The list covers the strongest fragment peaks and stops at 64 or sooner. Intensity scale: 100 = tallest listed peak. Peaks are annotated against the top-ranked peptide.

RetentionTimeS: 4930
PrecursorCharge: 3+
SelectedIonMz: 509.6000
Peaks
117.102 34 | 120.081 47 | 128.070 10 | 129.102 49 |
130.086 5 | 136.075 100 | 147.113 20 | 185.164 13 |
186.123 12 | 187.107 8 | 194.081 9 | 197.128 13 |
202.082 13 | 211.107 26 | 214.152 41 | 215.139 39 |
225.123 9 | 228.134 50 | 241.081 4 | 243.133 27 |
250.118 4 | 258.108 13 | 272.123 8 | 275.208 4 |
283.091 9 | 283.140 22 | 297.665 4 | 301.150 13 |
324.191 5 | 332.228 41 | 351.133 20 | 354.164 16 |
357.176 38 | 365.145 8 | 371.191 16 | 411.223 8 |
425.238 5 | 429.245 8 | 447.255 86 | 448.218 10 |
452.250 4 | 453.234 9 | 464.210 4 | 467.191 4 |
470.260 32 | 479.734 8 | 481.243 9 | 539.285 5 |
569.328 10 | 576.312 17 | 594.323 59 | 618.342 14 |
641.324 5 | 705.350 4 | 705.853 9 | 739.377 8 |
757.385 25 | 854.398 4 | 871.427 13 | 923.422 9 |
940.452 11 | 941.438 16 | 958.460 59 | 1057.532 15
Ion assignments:
* 147.11 = y1
* 275.21 = y2
* 332.23 = y3
* 447.26 = y4
* 594.32 = y5
* 297.67 = y5++
* 757.39 = y6
* 871.43 = y7
* 958.46 = y8
* 479.73 = y8++
* 1057.53 = y9
* 228.13 = b2
* 357.18 = b3
* 470.26 = b4
* 569.33 = b5
* 129.10 = y1-H2O
* 130.09 = y1-NH3
* 429.25 = y4-H2O
* 854.40 = y7-NH3
* 940.45 = y8-H2O
* 941.44 = y8-NH3
* 641.32 = y11-H2O++
* 705.35 = y12-H2O++
* 705.85 = y12-NH3++
* 211.11 = b2-NH3
* 452.25 = b4-H2O
* 453.23 = b4-NH3
* 186.12 = int. GK
* 187.11 = int. VS
* 202.08 = int. SN
* 215.14 = int. EL-CO
* 225.12 = int. EL-H2O
* 243.13 = int. EL
* 258.11 = int. QE
* 283.14 = int. VSN-H2O
* 301.15 = int. VSN
* 365.15 = int. SNY
* 371.19 = int. QEL
* 448.22 = int. FN[Deamidated]GK
* 464.21 = int. VSNY
* 120.08 = immonium F
* 136.08 = immonium Y
Likeliest peptide: VQELVSNYFN[Deamidated]GKK - 99%
Calculated monoisotopic mass: 1525.7777 Da
Precursor mass error: +0.3 ppm
Share of listed intensity explained: 79%
Neutral mass: 1525.778 Da
Residues whose order the peaks leave open: V1-Q2

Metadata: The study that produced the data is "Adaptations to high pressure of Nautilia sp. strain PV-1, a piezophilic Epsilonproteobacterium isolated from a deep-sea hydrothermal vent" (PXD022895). The sample was prepared from Nautilia sp. PV-1. Proteins were cut into peptides with trypsin. Data acquired on Q Exactive HF.